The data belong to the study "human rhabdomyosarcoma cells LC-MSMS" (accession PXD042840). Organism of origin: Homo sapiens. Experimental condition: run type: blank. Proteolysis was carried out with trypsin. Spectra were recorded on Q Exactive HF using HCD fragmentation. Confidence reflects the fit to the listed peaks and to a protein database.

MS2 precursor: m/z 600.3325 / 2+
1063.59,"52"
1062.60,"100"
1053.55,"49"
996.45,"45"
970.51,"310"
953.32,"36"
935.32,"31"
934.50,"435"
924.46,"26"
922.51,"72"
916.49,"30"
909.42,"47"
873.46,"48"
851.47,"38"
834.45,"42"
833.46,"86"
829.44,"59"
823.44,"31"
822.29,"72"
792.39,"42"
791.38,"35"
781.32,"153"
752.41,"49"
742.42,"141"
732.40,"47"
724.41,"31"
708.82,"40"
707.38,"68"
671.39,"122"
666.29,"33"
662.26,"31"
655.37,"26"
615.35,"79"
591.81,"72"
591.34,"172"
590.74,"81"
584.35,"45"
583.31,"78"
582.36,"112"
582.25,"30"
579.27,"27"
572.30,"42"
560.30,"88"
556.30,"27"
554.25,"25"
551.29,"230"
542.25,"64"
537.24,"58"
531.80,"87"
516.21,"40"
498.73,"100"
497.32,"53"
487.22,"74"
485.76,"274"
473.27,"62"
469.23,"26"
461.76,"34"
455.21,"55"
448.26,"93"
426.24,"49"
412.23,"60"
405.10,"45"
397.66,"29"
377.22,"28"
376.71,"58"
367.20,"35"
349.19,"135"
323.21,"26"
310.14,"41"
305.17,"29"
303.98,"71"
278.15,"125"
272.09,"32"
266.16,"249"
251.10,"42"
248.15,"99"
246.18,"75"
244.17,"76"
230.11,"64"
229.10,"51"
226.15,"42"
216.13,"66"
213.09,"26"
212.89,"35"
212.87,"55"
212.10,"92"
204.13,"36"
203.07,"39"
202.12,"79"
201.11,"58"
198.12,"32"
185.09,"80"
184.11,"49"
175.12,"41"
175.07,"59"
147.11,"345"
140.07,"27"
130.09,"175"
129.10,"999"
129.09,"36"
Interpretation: HKTTGQVVAMK (0.99)
PTMs: none
Formula: C51H90N16O15S
Matched intensity: 42%
Bonds covered: 8 of 10
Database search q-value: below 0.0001
Species: Homo sapiens
Assigned peaks: y1-18 129.10; y9 934.50; y1 147.11; b2 266.16; y1-17 130.09; y3 349.19; y2 278.15; y10 1062.60; b2-18 248.15; y4 448.26; y10^2 531.80; y8 833.46; precursor-17^2 591.81; b9 922.51; b7^2 376.71; b7 752.41; b10 1053.55; b8^2 426.24; y7 732.40; b8-17 834.45; b8 851.47; b3 367.20; b9^2 461.76; a7 724.41; y9-18 916.49
Probable second peptide in the scan: QTPMASSPRPK, 2+, precursor 600.32. Ions: b2 230.11; y2 244.17; y4 497.32; y5 584.35; y6 671.39; y7 742.42; y8 873.46; y9 970.51